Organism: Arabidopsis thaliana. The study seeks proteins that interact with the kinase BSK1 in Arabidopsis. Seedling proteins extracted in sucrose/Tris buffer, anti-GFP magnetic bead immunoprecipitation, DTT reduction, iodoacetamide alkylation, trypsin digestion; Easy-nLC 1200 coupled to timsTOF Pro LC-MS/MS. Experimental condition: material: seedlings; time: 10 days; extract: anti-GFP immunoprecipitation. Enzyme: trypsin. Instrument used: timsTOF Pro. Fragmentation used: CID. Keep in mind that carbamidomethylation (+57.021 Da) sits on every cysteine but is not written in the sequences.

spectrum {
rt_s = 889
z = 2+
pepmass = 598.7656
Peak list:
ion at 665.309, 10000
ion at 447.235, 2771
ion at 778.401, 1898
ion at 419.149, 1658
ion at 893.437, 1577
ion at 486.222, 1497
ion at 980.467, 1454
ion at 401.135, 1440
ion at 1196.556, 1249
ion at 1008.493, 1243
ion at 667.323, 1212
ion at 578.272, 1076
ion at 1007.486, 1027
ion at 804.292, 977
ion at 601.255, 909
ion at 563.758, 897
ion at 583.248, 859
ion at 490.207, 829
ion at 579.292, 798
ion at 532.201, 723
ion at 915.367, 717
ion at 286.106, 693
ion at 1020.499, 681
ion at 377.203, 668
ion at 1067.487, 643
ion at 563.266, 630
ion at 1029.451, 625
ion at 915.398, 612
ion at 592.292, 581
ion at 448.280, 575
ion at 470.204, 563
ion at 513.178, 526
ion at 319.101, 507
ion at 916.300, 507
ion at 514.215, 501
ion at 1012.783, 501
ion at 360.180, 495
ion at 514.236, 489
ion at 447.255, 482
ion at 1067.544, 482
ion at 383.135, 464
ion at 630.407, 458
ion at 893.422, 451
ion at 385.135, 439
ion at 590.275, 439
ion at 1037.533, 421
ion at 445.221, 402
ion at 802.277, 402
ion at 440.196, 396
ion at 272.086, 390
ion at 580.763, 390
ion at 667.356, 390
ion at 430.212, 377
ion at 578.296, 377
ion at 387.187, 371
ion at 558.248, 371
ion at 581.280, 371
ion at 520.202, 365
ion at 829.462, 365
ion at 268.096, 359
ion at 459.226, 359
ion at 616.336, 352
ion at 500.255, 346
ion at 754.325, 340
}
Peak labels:
  286.106 b3-H2O
  401.135 b4-H2O
  419.149 b4
  430.212 y4-NH3
  447.235 y4
  514.215 b5-H2O
  578.272 y5
  601.255 b6-H2O
  665.309 y6
  778.401 y7
  893.422 y8
  1067.487 y10
ID: ESSDISMANSR
Estimated probability: 99%
Monoisotopic mass: 1195.5139 Da
Matched intensity: 41%
Cleavages seen: 6 of 10
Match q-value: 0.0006
Stretches of unproven order: A8-R11